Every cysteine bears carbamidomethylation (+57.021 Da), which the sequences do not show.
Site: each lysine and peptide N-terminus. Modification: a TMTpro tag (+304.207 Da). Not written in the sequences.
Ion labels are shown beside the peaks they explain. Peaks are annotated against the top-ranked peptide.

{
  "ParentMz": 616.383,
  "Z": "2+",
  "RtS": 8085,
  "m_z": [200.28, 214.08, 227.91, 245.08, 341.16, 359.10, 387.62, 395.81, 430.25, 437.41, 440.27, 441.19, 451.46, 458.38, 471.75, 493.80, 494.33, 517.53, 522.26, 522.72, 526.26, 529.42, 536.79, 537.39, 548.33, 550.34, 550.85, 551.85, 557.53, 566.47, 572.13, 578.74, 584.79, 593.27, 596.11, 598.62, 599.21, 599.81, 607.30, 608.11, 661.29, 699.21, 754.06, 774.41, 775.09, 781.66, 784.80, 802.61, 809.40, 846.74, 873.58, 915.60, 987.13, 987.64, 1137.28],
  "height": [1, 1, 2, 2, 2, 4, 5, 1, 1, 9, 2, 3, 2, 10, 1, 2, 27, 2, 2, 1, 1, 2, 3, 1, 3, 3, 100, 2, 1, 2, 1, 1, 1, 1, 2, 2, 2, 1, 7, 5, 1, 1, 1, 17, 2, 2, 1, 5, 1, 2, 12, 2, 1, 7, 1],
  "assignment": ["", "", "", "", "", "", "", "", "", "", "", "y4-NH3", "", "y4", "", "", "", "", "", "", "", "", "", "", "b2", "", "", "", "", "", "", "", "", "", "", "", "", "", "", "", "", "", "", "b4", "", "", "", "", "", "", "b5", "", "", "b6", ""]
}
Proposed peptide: DQLIVNLL
Match confidence: very high, 99%
Modifications: only the fixed ones
Theoretical neutral mass: 1230.7508 Da
Matched intensity: 18%
Backbone bonds with an ion: 4 of 7
Protein match: L-lactate dehydrogenase A chain (Ldha, P06151)
Residues: 6-13
Observed mass: 1230.751 Da
Cleavage: one end was not made by the enzyme
Residues the ladder does not order: D1-Q2

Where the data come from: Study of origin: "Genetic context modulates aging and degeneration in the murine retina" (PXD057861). The material is from Mus musculus. Proteomics part of a multi-omics study of retinal aging across nine genetically diverse mouse strains (C57BL/6J, 129S1/SvImJ, NZO/HlLtJ, WSB/EiJ, CAST/EiJ, PWK/PhJ, NOD/ShiLtJ, A/J, BALB/cJ) at 4, 12 and 18+ months in both sexes. Retinal samples were randomized into TMTpro 16-plex multiplexes with a pooled carrier channel, so each run mixes strains and ages. The sample: material: retina; mixed conditions: nine mouse strains at 4, 12 and 18 months, both sexes, plus pooled carrier channel. Protease used: trypsin. Run on Orbitrap Eclipse, fragmented with CID. Fragment masses are of low resolution, good to about 0.5 m/z.